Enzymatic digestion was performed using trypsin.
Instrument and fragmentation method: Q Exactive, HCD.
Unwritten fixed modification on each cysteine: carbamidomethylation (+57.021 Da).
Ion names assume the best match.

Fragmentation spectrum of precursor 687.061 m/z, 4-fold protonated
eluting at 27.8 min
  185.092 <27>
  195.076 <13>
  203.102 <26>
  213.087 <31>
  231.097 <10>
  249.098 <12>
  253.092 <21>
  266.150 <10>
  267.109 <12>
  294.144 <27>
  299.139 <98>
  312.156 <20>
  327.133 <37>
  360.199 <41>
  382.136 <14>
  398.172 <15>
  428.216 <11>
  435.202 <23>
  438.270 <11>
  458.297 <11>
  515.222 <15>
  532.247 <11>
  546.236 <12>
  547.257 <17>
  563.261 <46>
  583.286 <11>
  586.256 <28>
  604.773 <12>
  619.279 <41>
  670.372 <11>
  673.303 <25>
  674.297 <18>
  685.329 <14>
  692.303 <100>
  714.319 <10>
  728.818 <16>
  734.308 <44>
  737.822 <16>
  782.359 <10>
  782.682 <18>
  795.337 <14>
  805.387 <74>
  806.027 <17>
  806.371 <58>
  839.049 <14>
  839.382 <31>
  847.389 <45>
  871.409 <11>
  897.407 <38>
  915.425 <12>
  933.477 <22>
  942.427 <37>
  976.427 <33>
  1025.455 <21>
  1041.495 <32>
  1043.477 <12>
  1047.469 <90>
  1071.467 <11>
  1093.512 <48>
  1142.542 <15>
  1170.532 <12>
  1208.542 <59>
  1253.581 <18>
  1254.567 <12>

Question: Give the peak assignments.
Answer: y3 (435.202) | y4 (563.261) | y5 (692.303) | y6 (805.387) | y7 (933.477) | y8 (1093.512) | y8^2 (547.257) | y9 (1208.542) | y9^2 (604.773) | y10^2 (673.303) | y11^2 (737.822) | y12^2 (795.337) | y19^3 (806.027) | y20^3 (839.049) | b2 (231.097) | b8 (915.425) | b9 (1043.477) | y4-NH3 (546.236) | y5-H2O (674.297) | y11-H2O^2 (728.818) | b2-H2O (213.087) | b3-H2O (312.156) | b8-H2O (897.407) | b9-H2O (1025.455) | b11-H2O (1253.581) | b11-NH3 (1254.567) | a2 (203.102) | int(EH-H2O) (249.098) | int(HD) (253.092) | int(EH) (267.109) | int(DEH) (382.136) | int(QRDD) (515.222) | y20^3+i (839.382)

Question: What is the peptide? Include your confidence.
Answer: ETVAQRDDQLDEHDCKIEQMER, probability 99%

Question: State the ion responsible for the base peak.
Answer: m/z 692.303 is assigned as y5, that is, the last 5 residues (EQMER), charge 1+.

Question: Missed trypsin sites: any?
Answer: The peptide has 2, after R6 and K16.